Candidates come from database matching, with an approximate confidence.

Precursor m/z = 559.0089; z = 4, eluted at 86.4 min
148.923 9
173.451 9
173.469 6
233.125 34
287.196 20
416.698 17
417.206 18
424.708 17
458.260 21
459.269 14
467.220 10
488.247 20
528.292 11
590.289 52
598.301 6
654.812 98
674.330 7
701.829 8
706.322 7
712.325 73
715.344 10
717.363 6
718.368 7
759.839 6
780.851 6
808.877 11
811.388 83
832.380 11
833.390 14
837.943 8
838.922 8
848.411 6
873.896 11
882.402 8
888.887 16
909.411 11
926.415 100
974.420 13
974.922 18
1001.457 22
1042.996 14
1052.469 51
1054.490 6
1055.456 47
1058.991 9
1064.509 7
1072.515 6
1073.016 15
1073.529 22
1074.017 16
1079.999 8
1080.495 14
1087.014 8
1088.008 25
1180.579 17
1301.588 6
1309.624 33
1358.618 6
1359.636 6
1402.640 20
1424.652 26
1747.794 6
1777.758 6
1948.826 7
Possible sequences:
#1 TNSPAWHDEFVTDVC[Carbamidomethyl]NGRK	confident, 99%
Modified residues: carbamidomethylation on C15
Chemical formula: C95H141N29O32S
Monoisotopic mass: 2232.0018 Da
Explained intensity: 77%
Measured neutral mass: 2232.006 Da
Order not shown by the fragments: T1-N2, S3-P4, F10-V11, N16-G17
Annotation:
148.923 9 n/a
173.451 9 n/a
173.469 6 n/a
233.125 34 c2
287.196 20 z2
416.698 17 z7 2+
417.206 18 c4
424.708 17 n/a
458.260 21 z4
459.269 14 z4+H
467.220 10 z8 2+
488.247 20 c5
528.292 11 n/a
590.289 52 z10 2+
598.301 6 n/a
654.812 98 z11 2+
674.330 7 c6
701.829 8 c12 2+
706.322 7 n/a
712.325 73 z12 2+
715.344 10 n/a
717.363 6 z6
718.368 7 z6+H
759.839 6 n/a
780.851 6 z13 2+
808.877 11 c14 2+
811.388 83 c7
832.380 11 z7
833.390 14 z7+H
837.943 8 n/a
838.922 8 n/a
848.411 6 y7
873.896 11 z14 2+
882.402 8 n/a
888.887 16 c15 2+
909.411 11 z15 2+
926.415 100 c8
974.420 13 c17 2+
974.922 18 c17 2+ isotope
1001.457 22 z17 2+
1042.996 14 n/a
1052.469 51 c18 2+
1054.490 6 n/a
1055.456 47 c9
1058.991 9 n/a
1064.509 7 n/a
1072.515 6 n/a
1073.016 15 n/a
1073.529 22 n/a
1074.017 16 n/a
1079.999 8 n/a
1080.495 14 n/a
1087.014 8 n/a
1088.008 25 n/a
1180.579 17 z10+H
1301.588 6 c11
1309.624 33 z11+H
1358.618 6 n/a
1359.636 6 n/a
1402.640 20 c12
1424.652 26 z12+H
1747.794 6 z14+H
1777.758 6 n/a
1948.826 7 n/a

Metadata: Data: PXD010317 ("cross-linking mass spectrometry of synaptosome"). The material is from Mus musculus. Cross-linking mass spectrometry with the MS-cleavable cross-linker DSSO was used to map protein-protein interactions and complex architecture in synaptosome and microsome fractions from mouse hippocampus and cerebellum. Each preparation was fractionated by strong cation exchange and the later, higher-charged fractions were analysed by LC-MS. Conditions of this sample: run type: fraction series; strain: C57BL/6; material: cerebellum; extract: synaptosome fraction; treatment: DSSO cross-linking; fraction: SCX fraction 19. The protease used was trypsin. Spectra from LTQ Orbitrap Elite, fragmentation method ETD.